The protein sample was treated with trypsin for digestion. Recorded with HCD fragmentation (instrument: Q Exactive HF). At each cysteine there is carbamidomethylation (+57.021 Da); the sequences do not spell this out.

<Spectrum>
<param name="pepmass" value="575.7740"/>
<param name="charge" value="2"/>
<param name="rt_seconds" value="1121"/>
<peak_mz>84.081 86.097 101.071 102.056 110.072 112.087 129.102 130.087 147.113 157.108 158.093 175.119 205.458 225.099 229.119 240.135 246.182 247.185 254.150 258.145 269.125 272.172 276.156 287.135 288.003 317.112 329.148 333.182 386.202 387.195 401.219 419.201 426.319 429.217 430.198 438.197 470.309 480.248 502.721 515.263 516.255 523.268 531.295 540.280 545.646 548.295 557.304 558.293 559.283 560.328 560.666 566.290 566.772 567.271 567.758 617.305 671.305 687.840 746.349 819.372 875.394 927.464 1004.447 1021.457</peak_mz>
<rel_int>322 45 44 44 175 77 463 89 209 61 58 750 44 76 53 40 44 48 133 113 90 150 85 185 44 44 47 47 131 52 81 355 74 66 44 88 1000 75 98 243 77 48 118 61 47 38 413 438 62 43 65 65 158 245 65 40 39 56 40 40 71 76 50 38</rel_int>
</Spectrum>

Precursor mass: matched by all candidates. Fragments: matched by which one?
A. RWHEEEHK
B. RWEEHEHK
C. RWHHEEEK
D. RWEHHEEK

Best fit: C

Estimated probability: 98%
Annotation:
  84.081 immonium K-NH3
  102.056 immonium E
  110.072 immonium H
  112.087 immonium R-NH3
  129.102 y1-H2O
  130.087 y1-NH3
  147.113 y1
  258.145 y2-H2O
  276.156 y2
  438.197 b6 2+
  480.248 b3
  502.721 b7 2+
  566.772 p-H2O 2+
  617.305 b4
  671.305 y5
  746.349 b5
  875.394 b6